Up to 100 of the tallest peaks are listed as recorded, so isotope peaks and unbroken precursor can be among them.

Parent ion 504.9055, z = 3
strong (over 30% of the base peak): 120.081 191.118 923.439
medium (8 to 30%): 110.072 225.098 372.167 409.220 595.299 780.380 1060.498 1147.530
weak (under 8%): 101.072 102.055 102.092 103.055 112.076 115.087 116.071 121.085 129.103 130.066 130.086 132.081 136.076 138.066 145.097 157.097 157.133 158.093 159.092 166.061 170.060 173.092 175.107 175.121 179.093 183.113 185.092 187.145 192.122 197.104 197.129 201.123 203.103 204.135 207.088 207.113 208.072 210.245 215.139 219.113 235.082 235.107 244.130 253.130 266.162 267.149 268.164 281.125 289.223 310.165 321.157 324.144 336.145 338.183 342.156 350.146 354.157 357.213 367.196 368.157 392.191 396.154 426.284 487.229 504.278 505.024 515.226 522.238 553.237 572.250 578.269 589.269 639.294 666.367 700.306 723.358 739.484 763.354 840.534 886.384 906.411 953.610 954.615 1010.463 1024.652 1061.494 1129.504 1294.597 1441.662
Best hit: AFFSHE(+14.02)GQWAYR [fairly confident]
Molecular formula: C72H93N19O18
Theoretical neutral mass: 1511.6946 Da
Precursor mass error: +0.0 ppm
Matched intensity: 83%
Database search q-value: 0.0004
Protein match: D-alanine--D-alanyl carrier protein ligase (dltA, P39581)
Position in protein: 368-379
Species: Bacillus subtilis
Neutral mass: 1511.695 Da
Order not shown by the fragments: none
Fragment ions: 120.081 is imm. F; 191.118 is a2; 923.439 is y7; 780.380 is y6; 110.072 is imm. H; 1060.498 is y8; 225.098 is int. SH; 409.220 is y3; 595.299 is y4; 372.167 is int. FSH; 1147.530 is y9; 159.092 is imm. W; 219.113 is b2; 175.121 is y1; 121.085 is imm. F+i; 354.157 is int. FSH-18; 281.125 is int. HE(+14.02); 136.076 is imm. Y; 338.183 is y2; 1294.597 is y10; 192.122 is a2+i; 253.130 is int. HE(+14.02)-28; 207.113 is int. FS-28; 763.354 is y6-17; 368.157 is int. SHE(+14.02); 515.226 is int. FSHE(+14.02); 723.358 is y5; 197.104 is int. SH-28; 906.411 is y7-17; 321.157 is y2-17; 158.093 is y1-17; 1061.494 is y8+i; 207.088 is int. SH-18; 1441.662 is y11; 522.238 is y8-17(2+); 578.269 is y4-17; 235.107 is int. FS; 639.294 is y10-17(2+); 101.072 is imm. Q; 350.146 is int. SHE(+14.02)-18; 392.191 is y3-17

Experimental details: Sample origin: Bacillus subtilis subsp. subtilis str. 168. Sample details: strain: 168. Protease: trypsin. Spectra from Q Exactive.